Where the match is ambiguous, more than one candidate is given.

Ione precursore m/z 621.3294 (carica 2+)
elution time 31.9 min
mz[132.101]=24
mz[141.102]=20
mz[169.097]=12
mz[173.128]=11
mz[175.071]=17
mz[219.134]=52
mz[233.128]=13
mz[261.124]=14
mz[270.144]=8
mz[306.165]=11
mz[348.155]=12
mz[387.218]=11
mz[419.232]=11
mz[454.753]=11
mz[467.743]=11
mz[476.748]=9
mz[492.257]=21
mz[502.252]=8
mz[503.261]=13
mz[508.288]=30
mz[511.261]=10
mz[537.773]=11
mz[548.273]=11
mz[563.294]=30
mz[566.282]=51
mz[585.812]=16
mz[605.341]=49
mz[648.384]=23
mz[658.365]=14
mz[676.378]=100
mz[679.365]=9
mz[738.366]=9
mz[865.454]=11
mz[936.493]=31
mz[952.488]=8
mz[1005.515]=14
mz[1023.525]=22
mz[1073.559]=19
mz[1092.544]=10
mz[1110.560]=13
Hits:
- APGTVHIPYSSL (0.99)
Calculated monoisotopic mass: 1240.6452 Da
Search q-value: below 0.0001
Precursor neutral mass: 1240.644 Da
Ions assigned:
y1 132.10
a2 141.10
b2 169.10
internal-SS 175.07
y2 219.13
internal-PY-CO 233.13
internal-PY 261.12
y3 306.17
internal-PYS 348.16
b8++ 387.22
internal-PGTVH 492.26
b10-H2O++ 503.26
y5-H2O 548.27
b6 563.29
y5 566.28
y11++ 585.81
internal-PGTVHI 605.34
a7 648.38
b7-H2O 658.37
b7 676.38
y6 679.37
b9 936.49
b10-H2O 1005.52
b10 1023.53
y10 1073.56
b11-H2O 1092.54
b11 1110.56

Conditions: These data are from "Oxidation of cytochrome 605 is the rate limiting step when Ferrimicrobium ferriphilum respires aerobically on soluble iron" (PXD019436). The sample was prepared from Ferrimicrobium acidiphilum DSM 19497. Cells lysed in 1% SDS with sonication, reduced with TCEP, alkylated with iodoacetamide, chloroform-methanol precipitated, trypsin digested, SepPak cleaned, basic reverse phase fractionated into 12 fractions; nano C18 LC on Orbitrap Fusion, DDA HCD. Digestion of the proteins employed trypsin. The instrument in this experiment was Orbitrap Fusion; ions were fragmented by HCD.